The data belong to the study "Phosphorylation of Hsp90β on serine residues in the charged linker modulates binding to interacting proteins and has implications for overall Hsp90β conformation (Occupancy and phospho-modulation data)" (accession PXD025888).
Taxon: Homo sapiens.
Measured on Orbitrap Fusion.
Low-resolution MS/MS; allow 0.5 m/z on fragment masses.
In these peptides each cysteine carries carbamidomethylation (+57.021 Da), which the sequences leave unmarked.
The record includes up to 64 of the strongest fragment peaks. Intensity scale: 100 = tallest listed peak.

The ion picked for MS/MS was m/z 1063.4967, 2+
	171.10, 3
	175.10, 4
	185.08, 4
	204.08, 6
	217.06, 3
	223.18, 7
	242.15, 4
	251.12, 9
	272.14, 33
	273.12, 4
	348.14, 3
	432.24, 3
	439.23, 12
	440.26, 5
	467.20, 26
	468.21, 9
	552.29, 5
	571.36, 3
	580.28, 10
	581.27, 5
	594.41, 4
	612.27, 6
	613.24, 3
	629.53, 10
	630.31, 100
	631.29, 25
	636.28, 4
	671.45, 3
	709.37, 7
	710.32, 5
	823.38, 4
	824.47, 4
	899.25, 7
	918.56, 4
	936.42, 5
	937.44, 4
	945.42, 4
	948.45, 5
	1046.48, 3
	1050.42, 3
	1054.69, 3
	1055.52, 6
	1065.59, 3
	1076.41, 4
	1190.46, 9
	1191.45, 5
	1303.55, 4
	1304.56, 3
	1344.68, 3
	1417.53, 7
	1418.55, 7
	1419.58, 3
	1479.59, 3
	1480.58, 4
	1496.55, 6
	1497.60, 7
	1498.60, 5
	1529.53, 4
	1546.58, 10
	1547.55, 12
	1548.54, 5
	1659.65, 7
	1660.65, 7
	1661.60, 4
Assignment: SELHIENLNMEADPGQYR[+10.0083]
Confidence: 0.99
Elemental formula: C83[13C]6H138N22[15N]4O32S | Calculated mass: 2124.9774 Da | Error: +0.7 ppm | Bonds covered: 11 of 17 | Observed mass: 2124.979 Da | Residues the ladder does not order: S1-E2, L3-H4, E11-D13, P14-Q16
Annotated peaks:
y1	185.08
y2	348.14
y5	630.31
y8	945.42
y9	1076.41
y10	1190.46
y11	1303.55
y12	1417.53
y13	1546.58
y14	1659.65
b2	217.06
b4	467.20
b5	580.28
b7	823.38
b8	936.42
b9	1050.42
b13	1496.55
y5-H2O	612.27
y13-NH3	1529.53
b8-H2O	918.56
b13-NH3	1479.59
a4	439.23
a5	552.29
b4 iso1	468.21
b5 iso1	581.27
y5 iso1	631.29
y10 iso1	1191.45
y11 iso1	1304.56
y12 iso1	1418.55
b13-NH3 iso1	1480.58
y14 iso1	1660.65